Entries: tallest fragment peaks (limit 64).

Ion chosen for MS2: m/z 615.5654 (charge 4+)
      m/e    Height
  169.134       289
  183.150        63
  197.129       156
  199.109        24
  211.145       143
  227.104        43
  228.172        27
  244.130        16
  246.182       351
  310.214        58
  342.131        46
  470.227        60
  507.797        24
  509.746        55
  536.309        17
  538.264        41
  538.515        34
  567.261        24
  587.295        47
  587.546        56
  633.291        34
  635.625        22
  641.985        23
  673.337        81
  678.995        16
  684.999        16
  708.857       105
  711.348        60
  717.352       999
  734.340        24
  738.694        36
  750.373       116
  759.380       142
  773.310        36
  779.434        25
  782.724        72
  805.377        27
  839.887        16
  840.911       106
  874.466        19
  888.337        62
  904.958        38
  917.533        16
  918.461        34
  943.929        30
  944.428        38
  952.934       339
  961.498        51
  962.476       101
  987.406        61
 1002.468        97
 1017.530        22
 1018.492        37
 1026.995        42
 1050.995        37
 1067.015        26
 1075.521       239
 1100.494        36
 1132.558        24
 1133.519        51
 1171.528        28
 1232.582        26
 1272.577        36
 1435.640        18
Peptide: IPVPEDKYTALVDNEEREDVK
Chance of being right: 99%
PTMs: none
Molecular formula: C107H171N27O39
Precursor error: +4.0 ppm
Share of listed intensity explained: 77%
Bonds covered: 14 of 20
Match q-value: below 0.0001
From protein: ATP synthase peripheral stalk subunit d, mitochondrial (Atp5pd, G3GTF9)
Observed mass: 2458.232 Da
Residues whose order the peaks leave open: N14-D19, V20-K21
Fragment matches: 169.134: internal-PV-CO, 183.150: a2+, 197.129: internal-PV, 199.109: internal-PE-CO, 211.145: b2+, 227.104: internal-PE, 228.172: y2-H2O+, 244.130: internal-DK, 246.182: y2+, 310.214: b3+, 342.131: internal-PED, 470.227: internal-PEDK, 509.746: y8++, 536.309: b5+, 538.264: y18++++, 538.515: y18++++ 13C, 567.261: y9++, 587.295: y20++++, 587.546: y20++++ 13C, 633.291: internal-PEDKY, 641.985: y16+++, 673.337: y11++, 684.999: y17+++, 708.857: y12++, 717.352: y18+++, 734.340: internal-PEDKYT, 738.694: b19+++, 750.373: y19+++, 759.380: y13++, 779.434: b7+, 782.724: y20+++, 840.911: y14++, 904.958: y15++, 962.476: y16++, 1018.492: y8+, 1026.995: y17++, 1067.015: y18-NH3++, 1075.521: y18++, 1133.519: y9+, 1232.582: y10+

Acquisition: Sample species: Cricetulus griseus. Recorded for this sample: strain: CHO-K1GS (non-antibody producing); material: cell pellet; medium: CD FortiCHO with 4 mM L-glutamine; treatment: cycloheximide before harvest; dose: 100 µg/ml for 5 min; time: 96 h (exponential phase). Proteins were proteolysed with trypsin. Spectra were acquired by HCD fragmentation; the instrument was Orbitrap Eclipse.